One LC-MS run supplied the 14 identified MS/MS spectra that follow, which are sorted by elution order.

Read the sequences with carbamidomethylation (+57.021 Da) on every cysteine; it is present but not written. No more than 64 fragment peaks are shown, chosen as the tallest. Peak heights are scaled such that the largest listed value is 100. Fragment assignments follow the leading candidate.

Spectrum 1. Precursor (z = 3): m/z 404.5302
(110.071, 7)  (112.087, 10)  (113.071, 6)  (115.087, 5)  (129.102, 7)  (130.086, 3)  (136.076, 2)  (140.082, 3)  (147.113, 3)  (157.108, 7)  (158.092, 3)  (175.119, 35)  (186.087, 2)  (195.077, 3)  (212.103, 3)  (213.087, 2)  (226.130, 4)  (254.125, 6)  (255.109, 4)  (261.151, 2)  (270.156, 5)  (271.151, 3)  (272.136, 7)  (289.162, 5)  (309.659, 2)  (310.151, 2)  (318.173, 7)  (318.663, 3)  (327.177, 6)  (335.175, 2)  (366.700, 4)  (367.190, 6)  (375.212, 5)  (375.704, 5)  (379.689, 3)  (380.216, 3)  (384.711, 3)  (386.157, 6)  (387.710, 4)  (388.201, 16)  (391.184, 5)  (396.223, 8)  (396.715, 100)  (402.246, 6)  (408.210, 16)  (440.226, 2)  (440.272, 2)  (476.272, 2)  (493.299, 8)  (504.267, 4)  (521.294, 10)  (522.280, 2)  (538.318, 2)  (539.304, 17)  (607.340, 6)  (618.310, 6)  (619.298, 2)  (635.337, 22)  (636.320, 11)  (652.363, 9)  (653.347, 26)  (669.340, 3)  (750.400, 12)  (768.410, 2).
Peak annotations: [(175.119, "y1 +R"), (440.272, "y3 +HK"), (669.340, "y5 +ND"), (335.175, "y5^2"), (768.410, "y6 +V"), (384.711, "y6^2"), (157.108, "y1-H2O"), (158.092, "y1-NH3"), (750.400, "y6-H2O"), (375.704, "y6-H2O^2"), (440.226, "y7-NH3^2"), (110.071, "immonium H"), (112.087, "immonium R-NH3")]
Potential peptides:
1) EEGQVNDHKR (prob. 90%)
Modifications: none | Molecular formula: C48H78N18O19

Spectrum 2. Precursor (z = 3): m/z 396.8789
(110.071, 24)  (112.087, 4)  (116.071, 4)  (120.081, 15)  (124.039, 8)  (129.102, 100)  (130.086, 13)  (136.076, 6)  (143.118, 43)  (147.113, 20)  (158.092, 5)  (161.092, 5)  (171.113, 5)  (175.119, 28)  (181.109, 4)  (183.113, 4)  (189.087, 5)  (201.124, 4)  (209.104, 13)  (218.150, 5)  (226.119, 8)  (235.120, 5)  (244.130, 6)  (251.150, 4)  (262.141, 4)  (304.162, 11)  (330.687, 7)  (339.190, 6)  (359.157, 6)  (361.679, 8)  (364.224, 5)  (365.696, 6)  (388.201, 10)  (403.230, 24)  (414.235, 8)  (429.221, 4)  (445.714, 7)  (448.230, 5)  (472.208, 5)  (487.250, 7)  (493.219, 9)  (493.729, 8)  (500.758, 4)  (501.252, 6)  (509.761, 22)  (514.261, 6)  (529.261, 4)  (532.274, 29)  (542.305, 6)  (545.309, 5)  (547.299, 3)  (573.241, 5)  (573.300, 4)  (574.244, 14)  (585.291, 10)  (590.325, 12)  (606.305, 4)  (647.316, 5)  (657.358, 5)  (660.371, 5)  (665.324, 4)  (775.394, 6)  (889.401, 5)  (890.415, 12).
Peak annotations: [(175.119, "y1 +R"), (304.162, "y2 +E"), (403.230, "y3 +V"), (532.274, "y4 +E"), (660.371, "y5 +K"), (330.687, "y5^2"), (775.394, "y6 +D"), (388.201, "y6^2"), (890.415, "y7 +D"), (445.714, "y7^2"), (509.761, "y8^2 +K"), (171.113, "b2 +GL"), (414.235, "b4 +KD"), (529.261, "b5 +D"), (657.358, "b6 +K"), (158.092, "y1-NH3"), (514.261, "y4-H2O"), (500.758, "y8-H2O^2"), (501.252, "y8-NH3^2"), (143.118, "a2"), (359.157, "int. KDD"), (487.250, "int. KDDK"), (112.087, "immonium R-NH3")]
Potential peptides:
1) GLKDDKEVER (prob. 99%)
Modifications: none | Molecular formula: C49H85N15O19

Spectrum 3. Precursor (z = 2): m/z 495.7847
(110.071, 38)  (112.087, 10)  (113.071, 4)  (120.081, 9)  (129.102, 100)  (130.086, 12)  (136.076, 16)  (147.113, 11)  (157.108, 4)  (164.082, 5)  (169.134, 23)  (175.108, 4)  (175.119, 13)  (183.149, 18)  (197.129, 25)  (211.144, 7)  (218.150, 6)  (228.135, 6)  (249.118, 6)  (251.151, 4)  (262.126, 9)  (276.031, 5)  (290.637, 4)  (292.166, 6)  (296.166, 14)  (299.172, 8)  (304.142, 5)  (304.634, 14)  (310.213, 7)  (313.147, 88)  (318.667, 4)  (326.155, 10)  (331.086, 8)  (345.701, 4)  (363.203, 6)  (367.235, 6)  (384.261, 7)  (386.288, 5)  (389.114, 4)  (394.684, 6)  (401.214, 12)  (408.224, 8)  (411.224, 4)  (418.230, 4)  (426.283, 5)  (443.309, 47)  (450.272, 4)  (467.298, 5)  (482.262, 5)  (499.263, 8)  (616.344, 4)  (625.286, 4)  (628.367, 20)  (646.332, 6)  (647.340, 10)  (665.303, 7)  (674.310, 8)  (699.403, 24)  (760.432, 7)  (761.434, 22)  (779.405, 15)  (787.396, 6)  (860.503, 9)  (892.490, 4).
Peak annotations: [(147.113, "y1 +K"), (218.150, "y2 +A"), (418.230, "y4 +AE"), (628.367, "y6 +PL"), (699.403, "y7 +A"), (292.166, "b2 +YK"), (363.203, "b3 +A"), (129.102, "y1-H2O"), (130.086, "y1-NH3"), (136.076, "immonium Y")]
Potential peptides:
1) YKAPLAEAK (prob. 90%)
Modifications: none | Molecular formula: C46H75N11O13

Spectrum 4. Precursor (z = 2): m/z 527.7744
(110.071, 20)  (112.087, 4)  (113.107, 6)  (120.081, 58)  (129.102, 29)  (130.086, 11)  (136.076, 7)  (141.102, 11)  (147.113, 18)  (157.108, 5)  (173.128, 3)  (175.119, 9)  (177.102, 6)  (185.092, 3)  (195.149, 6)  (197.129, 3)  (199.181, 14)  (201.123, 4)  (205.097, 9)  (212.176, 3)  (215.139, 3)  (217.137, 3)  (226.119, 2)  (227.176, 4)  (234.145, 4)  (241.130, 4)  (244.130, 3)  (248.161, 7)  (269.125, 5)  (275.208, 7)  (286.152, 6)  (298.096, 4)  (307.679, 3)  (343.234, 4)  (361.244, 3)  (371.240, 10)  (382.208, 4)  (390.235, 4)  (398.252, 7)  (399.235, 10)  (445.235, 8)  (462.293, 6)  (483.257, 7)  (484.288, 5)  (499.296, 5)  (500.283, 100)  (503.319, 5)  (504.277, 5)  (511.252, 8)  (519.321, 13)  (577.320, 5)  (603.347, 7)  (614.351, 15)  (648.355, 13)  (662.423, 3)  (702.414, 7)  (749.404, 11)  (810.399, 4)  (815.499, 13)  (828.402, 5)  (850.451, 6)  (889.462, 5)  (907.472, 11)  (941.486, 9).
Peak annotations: [(147.113, "y1 +K"), (248.161, "y2 +T"), (361.244, "y3 +L"), (462.293, "y4 +T"), (577.320, "y5 +D"), (648.355, "y6 +A"), (749.404, "y7 +T"), (850.451, "y8 +T"), (907.472, "y9 +G"), (205.097, "b2 +FG"), (129.102, "y1-H2O"), (130.086, "y1-NH3"), (343.234, "y3-H2O"), (889.462, "y9-H2O"), (445.235, "y9-H2O^2"), (177.102, "a2"), (120.081, "immonium F")]
Potential peptides:
1) FGTTADTLTK (prob. 99%)
Modifications: none | Molecular formula: C46H75N11O17

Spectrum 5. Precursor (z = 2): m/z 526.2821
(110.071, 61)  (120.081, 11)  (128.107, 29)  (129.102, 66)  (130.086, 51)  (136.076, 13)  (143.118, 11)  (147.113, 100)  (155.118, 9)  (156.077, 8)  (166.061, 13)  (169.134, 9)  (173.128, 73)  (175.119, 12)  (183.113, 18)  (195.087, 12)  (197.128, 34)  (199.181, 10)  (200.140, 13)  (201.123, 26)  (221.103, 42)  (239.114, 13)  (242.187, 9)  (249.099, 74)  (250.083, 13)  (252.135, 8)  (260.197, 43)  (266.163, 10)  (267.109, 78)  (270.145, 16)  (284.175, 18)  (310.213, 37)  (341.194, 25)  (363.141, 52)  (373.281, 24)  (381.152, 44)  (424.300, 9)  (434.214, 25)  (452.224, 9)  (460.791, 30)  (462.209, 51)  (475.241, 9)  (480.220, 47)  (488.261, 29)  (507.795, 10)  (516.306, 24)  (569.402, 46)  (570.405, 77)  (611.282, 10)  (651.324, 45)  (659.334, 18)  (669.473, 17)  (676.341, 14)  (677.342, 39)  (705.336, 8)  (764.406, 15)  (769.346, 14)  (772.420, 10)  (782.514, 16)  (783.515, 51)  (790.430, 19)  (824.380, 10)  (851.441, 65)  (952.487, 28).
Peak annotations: [(147.113, "y1 +K"), (284.175, "y2 +H"), (341.194, "y3 +G"), (488.261, "y4 +F"), (651.324, "y5 +Y"), (764.406, "y6 +L"), (851.441, "y7 +S"), (952.487, "y8 +T"), (201.123, "b2 +VT"), (129.102, "y1-H2O"), (130.086, "y1-NH3"), (266.163, "y2-H2O"), (183.113, "b2-H2O"), (270.145, "b3-H2O"), (173.128, "a2"), (110.071, "immonium H"), (120.081, "immonium F"), (136.076, "immonium Y")]
Potential peptides:
1) VTSLYFGHK (prob. 99%)
Modifications: none | Molecular formula: C50H74N12O13
Looks chimeric with: EHNVPVIIK (2+), giving y2 260.197, b2 267.109, y3 373.281, b3 381.152, b4 480.220, y5 569.402, b6 676.341, y7 782.514

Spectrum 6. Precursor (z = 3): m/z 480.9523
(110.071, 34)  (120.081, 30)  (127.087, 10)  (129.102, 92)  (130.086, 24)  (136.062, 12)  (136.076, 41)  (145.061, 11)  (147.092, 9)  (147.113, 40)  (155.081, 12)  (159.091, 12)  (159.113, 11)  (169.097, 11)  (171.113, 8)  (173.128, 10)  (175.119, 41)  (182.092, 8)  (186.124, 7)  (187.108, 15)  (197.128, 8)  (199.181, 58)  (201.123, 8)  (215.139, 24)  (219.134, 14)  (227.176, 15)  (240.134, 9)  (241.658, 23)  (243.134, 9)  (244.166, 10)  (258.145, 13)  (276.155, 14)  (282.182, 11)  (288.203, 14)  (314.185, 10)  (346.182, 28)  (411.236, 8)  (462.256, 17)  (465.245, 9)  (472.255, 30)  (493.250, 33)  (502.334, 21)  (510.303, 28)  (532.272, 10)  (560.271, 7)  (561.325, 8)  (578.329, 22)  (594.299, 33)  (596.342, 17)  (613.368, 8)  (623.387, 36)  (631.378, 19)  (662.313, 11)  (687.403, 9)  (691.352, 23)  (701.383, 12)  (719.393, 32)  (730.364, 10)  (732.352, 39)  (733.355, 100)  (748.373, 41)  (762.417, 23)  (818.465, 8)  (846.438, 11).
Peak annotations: [(147.113, "y1 +K"), (276.155, "y2 +E"), (462.256, "y4 +SV"), (561.325, "y5 +V"), (719.393, "y7 +GT"), (818.465, "y8 +V"), (186.124, "b2 +KG"), (314.185, "b3 +Q"), (411.236, "b4 +P"), (510.303, "b5 +V"), (623.387, "b6 +L"), (129.102, "y1-H2O"), (130.086, "y1-NH3"), (258.145, "y2-H2O"), (701.383, "y7-H2O"), (169.097, "b2-NH3")]
Potential peptides:
1) KGQPVLVGTVSVEK (prob. 99%)
Modifications: none | Molecular formula: C64H113N17O20

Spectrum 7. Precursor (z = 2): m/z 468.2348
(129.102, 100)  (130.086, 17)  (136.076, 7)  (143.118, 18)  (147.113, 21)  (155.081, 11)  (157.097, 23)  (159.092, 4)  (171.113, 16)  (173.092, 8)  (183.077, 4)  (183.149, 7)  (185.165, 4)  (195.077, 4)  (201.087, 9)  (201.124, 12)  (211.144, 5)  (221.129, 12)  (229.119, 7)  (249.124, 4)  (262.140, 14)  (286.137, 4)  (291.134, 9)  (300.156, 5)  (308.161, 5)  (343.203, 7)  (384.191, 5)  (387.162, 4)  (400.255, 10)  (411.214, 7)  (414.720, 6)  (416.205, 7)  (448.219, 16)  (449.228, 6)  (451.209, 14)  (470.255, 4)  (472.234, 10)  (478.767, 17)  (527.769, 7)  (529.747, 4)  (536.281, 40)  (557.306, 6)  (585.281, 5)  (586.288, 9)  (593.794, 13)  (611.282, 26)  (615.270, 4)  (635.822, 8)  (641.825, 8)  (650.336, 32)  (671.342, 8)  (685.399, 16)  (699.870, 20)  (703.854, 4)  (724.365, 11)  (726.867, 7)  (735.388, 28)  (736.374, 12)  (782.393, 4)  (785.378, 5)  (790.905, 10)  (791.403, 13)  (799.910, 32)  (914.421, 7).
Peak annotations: [(147.113, "y1 +K"), (262.140, "y2 +D"), (448.219, "y3 +W"), (611.282, "y4 +Y"), (724.365, "y5 +L"), (411.214, "y6^2 +P"), (129.102, "y1-H2O"), (130.086, "y1-NH3"), (195.077, "b2-NH3"), (308.161, "b3-NH3"), (136.076, "immonium Y"), (159.092, "immonium W")]
Potential peptides:
1) NPLYWDK (prob. 99%)
Modifications: none | Molecular formula: C45H62N10O12

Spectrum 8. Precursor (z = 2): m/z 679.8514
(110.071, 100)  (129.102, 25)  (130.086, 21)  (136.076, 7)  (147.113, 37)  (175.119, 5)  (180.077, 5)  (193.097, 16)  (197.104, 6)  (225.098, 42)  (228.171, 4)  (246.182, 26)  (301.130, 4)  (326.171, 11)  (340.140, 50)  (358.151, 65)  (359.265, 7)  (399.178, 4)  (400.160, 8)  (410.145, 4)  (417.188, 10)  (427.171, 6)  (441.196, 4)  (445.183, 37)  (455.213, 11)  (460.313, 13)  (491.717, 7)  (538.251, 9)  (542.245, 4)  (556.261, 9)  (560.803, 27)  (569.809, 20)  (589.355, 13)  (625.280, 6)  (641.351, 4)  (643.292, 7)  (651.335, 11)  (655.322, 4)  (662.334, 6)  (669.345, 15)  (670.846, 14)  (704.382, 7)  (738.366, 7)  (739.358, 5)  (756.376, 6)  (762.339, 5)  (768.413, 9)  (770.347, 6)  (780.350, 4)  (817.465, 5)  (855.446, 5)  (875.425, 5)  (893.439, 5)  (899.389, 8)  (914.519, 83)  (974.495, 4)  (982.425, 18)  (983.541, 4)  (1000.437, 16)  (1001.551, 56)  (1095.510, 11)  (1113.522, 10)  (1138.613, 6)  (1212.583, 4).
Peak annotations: [(147.113, "y1 +K"), (246.182, "y2 +V"), (359.265, "y3 +L"), (460.313, "y4 +T"), (589.355, "y5 +E"), (704.382, "y6 +D"), (817.465, "y7 +L"), (914.519, "y8 +P"), (1001.551, "y9 +S"), (1138.613, "y10 +H"), (569.809, "y10^2"), (651.335, "y11^2 +Y"), (358.151, "b3 +GYH"), (445.183, "b4 +S"), (655.322, "b6 +PL"), (770.347, "b7 +D"), (899.389, "b8 +E"), (1000.437, "b9 +T"), (1113.522, "b10 +L"), (1212.583, "b11 +V"), (129.102, "y1-H2O"), (130.086, "y1-NH3"), (228.171, "y2-H2O"), (983.541, "y9-H2O"), (560.803, "y10-H2O^2"), (340.140, "b3-H2O"), (427.171, "b4-H2O"), (441.196, "b8-H2O^2"), (982.425, "b9-H2O"), (491.717, "b9-H2O^2"), (1095.510, "b10-H2O"), (193.097, "a2"), (417.188, "a4"), (670.846, "p-H2O^2"), (197.104, "int. HS-CO"), (225.098, "int. HS"), (301.130, "int. YH"), (326.171, "int. PLD"), (455.213, "int. PLDE"), (556.261, "int. PLDET"), (669.345, "int. PLDETL"), (110.071, "immonium H"), (136.076, "immonium Y")]
Potential peptides:
1) GYHSPLDETLVK (prob. 99%)
Modifications: none | Molecular formula: C61H95N15O20

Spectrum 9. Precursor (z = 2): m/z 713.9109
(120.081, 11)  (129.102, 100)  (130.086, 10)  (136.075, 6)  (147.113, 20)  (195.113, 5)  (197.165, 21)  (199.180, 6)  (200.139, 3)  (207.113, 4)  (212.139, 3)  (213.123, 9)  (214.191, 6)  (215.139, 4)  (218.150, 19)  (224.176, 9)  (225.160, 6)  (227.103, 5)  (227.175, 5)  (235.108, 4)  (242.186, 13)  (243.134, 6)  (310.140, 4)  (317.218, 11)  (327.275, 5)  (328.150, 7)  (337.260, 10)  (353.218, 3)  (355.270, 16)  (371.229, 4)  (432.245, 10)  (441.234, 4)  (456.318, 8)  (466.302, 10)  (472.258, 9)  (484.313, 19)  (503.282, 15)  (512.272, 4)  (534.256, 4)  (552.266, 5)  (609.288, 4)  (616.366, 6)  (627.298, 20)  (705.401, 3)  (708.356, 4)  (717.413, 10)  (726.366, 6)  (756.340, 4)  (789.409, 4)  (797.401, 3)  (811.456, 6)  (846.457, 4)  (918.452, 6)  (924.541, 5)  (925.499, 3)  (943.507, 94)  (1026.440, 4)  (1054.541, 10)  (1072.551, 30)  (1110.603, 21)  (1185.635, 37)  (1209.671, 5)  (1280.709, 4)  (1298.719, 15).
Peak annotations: [(147.113, "y1 +K"), (218.150, "y2 +A"), (317.218, "y3 +V"), (432.245, "y4 +D"), (503.282, "y5 +A"), (616.366, "y6 +I"), (717.413, "y7 +T"), (846.457, "y8 +E"), (943.507, "y9 +P"), (472.258, "y9^2"), (1072.551, "y10 +E"), (1185.635, "y11 +I"), (1298.719, "y12 +L"), (242.186, "b2 +KL"), (355.270, "b3 +I"), (484.313, "b4 +E"), (811.456, "b7 +PET"), (924.541, "b8 +I"), (1110.603, "b10 +AD"), (1209.671, "b11 +V"), (1280.709, "b12 +A"), (129.102, "y1-H2O"), (130.086, "y1-NH3"), (200.139, "y2-H2O"), (925.499, "y9-H2O"), (1054.541, "y10-H2O"), (224.176, "b2-H2O"), (225.160, "b2-NH3"), (337.260, "b3-H2O"), (466.302, "b4-H2O"), (214.191, "a2"), (327.275, "a3"), (456.318, "a4"), (705.401, "p-NH3^2"), (199.180, "int. LI-CO"), (215.139, "int. TI"), (227.103, "int. EP"), (227.175, "int. LI"), (243.134, "int. IE"), (310.140, "int. PET-H2O"), (328.150, "int. PET"), (441.234, "int. PETI"), (512.272, "int. PETIA"), (627.298, "int. PETIAD")]
Potential peptides:
1) KLIEPETIADVAK (prob. 99%)
Modifications: none | Molecular formula: C64H111N15O21

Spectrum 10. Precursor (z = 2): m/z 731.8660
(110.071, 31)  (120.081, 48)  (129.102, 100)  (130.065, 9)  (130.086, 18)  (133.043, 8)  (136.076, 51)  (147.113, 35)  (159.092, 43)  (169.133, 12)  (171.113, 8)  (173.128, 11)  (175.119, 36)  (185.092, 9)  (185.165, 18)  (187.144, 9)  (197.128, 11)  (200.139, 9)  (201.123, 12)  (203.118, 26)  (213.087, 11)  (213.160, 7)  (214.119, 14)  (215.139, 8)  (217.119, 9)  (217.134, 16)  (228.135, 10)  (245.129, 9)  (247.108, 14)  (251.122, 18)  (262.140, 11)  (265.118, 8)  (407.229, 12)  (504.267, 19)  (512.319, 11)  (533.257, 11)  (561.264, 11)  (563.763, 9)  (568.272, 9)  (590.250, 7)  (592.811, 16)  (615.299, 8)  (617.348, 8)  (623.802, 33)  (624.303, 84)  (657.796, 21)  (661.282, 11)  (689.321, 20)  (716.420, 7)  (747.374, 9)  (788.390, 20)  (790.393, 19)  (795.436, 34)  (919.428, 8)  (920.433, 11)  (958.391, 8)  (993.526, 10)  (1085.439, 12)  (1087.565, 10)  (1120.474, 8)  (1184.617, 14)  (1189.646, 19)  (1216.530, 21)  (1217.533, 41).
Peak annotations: [(147.113, "y1 +K"), (504.267, "y4 +EVE"), (617.348, "y5 +I"), (716.420, "y6 +V"), (1087.565, "y9 +DQQ"), (1184.617, "y10 +P"), (592.811, "y10^2"), (129.102, "y1-H2O"), (130.086, "y1-NH3"), (251.122, "a2"), (120.081, "immonium F")]
Potential peptides:
1) FMPDQQVIEVEK (prob. 99%)
Modifications: none | Molecular formula: C65H103N15O21S

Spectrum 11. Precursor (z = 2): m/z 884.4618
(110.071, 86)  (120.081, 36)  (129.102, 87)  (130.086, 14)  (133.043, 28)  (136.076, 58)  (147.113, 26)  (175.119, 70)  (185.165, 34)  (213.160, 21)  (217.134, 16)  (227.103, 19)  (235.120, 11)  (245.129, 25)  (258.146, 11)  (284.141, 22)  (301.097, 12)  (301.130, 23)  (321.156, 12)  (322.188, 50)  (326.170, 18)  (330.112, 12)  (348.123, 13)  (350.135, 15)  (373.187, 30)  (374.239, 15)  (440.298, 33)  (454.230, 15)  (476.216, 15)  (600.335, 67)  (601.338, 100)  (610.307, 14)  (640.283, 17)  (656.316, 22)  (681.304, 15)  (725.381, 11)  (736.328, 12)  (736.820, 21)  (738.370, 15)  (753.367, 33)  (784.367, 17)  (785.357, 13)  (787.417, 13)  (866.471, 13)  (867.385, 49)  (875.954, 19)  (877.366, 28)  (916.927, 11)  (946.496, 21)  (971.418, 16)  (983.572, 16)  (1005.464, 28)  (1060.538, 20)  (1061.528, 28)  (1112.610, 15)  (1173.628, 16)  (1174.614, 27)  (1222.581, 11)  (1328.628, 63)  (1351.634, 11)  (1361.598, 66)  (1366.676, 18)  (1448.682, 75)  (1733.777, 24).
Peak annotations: [(175.119, "y1 +R"), (656.316, "y5"), (785.357, "y6 +E"), (971.418, "y8 +GE"), (1328.628, "y11 +PFL"), (213.160, "b2 +VI"), (440.298, "b4 +AR"), (983.572, "b9"), (1112.610, "b10 +E"), (321.156, "y2-NH3"), (185.165, "a2"), (875.954, "p-NH3^2"), (120.081, "immonium F"), (136.076, "immonium Y")]
Potential peptides:
1) VIARPFLGEEGNFYR (prob. 90%)
Modifications: none | Molecular formula: C82H122N22O22

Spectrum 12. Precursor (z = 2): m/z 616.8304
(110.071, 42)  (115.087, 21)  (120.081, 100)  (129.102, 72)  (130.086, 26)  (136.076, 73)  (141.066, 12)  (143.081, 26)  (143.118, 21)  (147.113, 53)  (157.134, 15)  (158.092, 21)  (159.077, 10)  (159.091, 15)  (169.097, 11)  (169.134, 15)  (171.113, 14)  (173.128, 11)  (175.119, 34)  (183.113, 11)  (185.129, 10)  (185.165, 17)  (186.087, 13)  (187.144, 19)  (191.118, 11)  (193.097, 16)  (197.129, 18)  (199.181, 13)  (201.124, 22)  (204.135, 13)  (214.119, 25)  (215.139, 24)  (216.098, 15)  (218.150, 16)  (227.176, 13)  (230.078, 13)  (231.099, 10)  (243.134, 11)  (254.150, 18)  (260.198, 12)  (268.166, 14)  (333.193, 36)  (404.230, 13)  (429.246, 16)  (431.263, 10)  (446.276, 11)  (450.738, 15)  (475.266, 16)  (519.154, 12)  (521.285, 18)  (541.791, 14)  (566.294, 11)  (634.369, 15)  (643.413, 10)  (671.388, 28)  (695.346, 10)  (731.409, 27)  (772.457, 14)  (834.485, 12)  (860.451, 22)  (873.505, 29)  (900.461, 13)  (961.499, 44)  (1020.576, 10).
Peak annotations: [(147.113, "y1 +K"), (333.193, "y2 +W"), (446.276, "y3 +L"), (731.409, "y6 +GDL"), (860.451, "y7 +E"), (961.499, "y8 +T"), (159.077, "b2 +GT"), (900.461, "b9"), (129.102, "y1-H2O"), (130.086, "y1-NH3"), (429.246, "y3-NH3"), (141.066, "b2-H2O"), (254.150, "b3-H2O"), (159.091, "immonium W")]
Potential peptides:
1) GTITEGDLLWK (prob. 99%)
Modifications: none | Molecular formula: C56H89N13O18

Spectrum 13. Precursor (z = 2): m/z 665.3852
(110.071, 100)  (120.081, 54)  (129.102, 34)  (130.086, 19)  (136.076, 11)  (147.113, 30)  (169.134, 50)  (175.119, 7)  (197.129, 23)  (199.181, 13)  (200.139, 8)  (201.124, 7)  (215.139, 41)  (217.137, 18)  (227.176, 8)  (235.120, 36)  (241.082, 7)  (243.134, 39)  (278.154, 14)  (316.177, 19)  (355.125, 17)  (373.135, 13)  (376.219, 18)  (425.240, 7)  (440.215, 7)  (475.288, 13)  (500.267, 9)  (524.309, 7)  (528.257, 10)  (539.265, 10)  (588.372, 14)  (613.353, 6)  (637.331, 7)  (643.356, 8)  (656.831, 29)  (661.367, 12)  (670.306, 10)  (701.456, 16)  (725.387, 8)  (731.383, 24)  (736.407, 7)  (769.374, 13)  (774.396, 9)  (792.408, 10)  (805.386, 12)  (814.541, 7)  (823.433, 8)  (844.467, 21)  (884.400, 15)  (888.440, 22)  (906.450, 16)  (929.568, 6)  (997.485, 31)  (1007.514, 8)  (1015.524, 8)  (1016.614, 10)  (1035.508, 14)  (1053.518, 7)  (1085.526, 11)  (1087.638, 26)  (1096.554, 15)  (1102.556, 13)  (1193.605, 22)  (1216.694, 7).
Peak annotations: [(147.113, "y1 +K"), (376.219, "y4 +GTA"), (475.288, "y5 +V"), (588.372, "y6 +L"), (701.456, "y7 +L"), (814.541, "y8 +I"), (929.568, "y9 +D"), (1087.638, "y11 +AS"), (243.134, "b2 +IE"), (129.102, "y1-H2O"), (130.086, "y1-NH3"), (200.139, "y2-H2O"), (201.124, "y2-NH3"), (215.139, "a2")]
Potential peptides:
1) IEASDILLVGTAK (prob. 99%)
Modifications: none | Molecular formula: C59H104N14O20
Looks chimeric with: HPVIDVMNFMK (2+), giving b2 235.120, y2 278.154, y4 539.265, b6 661.367, y5 670.306, y6 769.374, b7 792.408, y7 884.400, b8 906.450, y8 997.485, b9 1053.518, y9 1096.554, y10 1193.605

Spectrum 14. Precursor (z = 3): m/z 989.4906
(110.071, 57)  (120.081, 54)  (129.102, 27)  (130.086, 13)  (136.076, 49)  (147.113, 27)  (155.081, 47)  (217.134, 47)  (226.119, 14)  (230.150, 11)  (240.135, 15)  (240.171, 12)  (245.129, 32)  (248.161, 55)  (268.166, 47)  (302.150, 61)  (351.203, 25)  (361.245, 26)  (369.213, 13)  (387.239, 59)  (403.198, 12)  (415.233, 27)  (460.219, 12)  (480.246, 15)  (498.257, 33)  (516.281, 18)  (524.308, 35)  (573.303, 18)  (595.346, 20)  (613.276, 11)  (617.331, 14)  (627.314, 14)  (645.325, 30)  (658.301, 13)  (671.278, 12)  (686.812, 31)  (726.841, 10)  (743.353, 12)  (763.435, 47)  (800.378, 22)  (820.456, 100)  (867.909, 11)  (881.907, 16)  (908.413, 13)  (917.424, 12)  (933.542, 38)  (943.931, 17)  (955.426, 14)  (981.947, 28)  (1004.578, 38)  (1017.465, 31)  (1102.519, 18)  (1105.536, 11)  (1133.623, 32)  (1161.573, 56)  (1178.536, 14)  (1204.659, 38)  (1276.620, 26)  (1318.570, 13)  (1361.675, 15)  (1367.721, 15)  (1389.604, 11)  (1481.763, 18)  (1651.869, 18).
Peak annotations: [(147.113, "y1 +K"), (248.161, "y2 +T"), (361.245, "y3 +I"), (524.308, "y4 +Y"), (595.346, "y5 +A"), (763.435, "y7 +PA"), (820.456, "y8 +G"), (933.542, "y9 +L"), (1004.578, "y10 +A"), (1133.623, "y11 +E"), (1204.659, "y12 +A"), (1367.721, "y13 +Y"), (1481.763, "y14 +N"), (1651.869, "y16 +GL"), (1161.573, "y22^2"), (1276.620, "y24^2 +TE"), (1361.675, "y26^2 +GL"), (245.129, "b2 +FP"), (302.150, "b3 +G"), (415.233, "b4 +L"), (516.281, "b5 +T"), (645.325, "b6 +E"), (1178.536, "b11"), (658.301, "b12^2 +H"), (686.812, "b13^2 +G"), (743.353, "b14^2 +L"), (800.378, "b15^2 +N"), (881.907, "b16^2 +Y"), (917.424, "b17^2 +A"), (981.947, "b18^2 +E"), (1017.465, "b19^2 +A"), (1102.519, "b21^2 +LG"), (129.102, "y1-H2O"), (130.086, "y1-NH3"), (230.150, "y2-H2O"), (627.314, "b6-H2O"), (908.413, "b17-H2O^2"), (217.134, "a2"), (387.239, "a4"), (617.331, "a6"), (155.081, "int. PG"), (226.119, "int. GPA"), (240.135, "int. PAA"), (268.166, "int. PGL"), (369.213, "int. PGLT"), (403.198, "int. PAAY"), (498.257, "int. PGLTE"), (671.278, "int. PDASYH"), (110.071, "immonium H"), (120.081, "immonium F"), (136.076, "immonium Y")]
Potential peptides:
1) FPGLTEPDASYHGLNYAEALGPAAYITK (prob. 95%)
Modifications: none | Molecular formula: C137H200N32O42

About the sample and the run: Enzyme used for proteolysis: trypsin. Setup: Orbitrap Exploris 480, HCD.